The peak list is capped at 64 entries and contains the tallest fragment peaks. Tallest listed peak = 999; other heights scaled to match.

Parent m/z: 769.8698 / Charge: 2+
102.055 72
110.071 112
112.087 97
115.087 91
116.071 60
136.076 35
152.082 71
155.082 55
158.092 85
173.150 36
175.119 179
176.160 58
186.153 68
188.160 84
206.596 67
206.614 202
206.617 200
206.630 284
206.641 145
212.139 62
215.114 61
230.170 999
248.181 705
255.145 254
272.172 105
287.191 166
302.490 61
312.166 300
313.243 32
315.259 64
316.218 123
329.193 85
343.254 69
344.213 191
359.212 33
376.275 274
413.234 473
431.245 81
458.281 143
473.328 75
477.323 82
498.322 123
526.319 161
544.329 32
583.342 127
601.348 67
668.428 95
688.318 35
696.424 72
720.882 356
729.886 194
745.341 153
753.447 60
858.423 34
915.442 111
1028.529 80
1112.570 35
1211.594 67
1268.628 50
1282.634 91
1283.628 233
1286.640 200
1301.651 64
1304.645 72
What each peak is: 175.119 [y1 +R] | 272.172 [y2 +P] | 329.193 [y3 +G] | 688.318 [y8] | 745.341 [y9 +G] | 858.423 [y10 +L] | 915.442 [y11 +G] | 1028.529 [y12 +L] | 287.191 [b1 +[TMT6plex]-G] | 344.213 [b2 +G] | 158.092 [y1-NH3] | 255.145 [y2-NH3] | 312.166 [y3-NH3] | 413.234 [b3-H3PO4] | 526.319 [b4-H3PO4] | 583.342 [b5-H3PO4] | 696.424 [b6-H3PO4] | 753.447 [b7-H3PO4] | 1112.570 [b12-H3PO4] | 316.218 [a2] | 720.882 [p-H3PO4++] | 112.087 [imm(R-NH3)] | 230.170 [intact tag]
Candidate peptides: {"[TMT6plex]-GGS[Phospho]LGLGGGGGMGPR": "99%"}
Modifications: a TMT 6/10/11-plex tag on the N-terminus and phosphorylation on S3
Formula: C57[13C]4H105N19[15N]O22PS
Calculated mass: 1537.7275 Da
Backbone bonds with an ion: 10 of 14
From protein: Ephrin-B3 (EFNB3, Q15768)

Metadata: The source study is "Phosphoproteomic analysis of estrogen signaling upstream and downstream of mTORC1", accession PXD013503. Sample organism: Homo sapiens. Recorded for this sample: strain: MCF-7; material: cells; mixed conditions: estrogen; estrogen plus rapamycin. The instrument in this experiment was Q Exactive.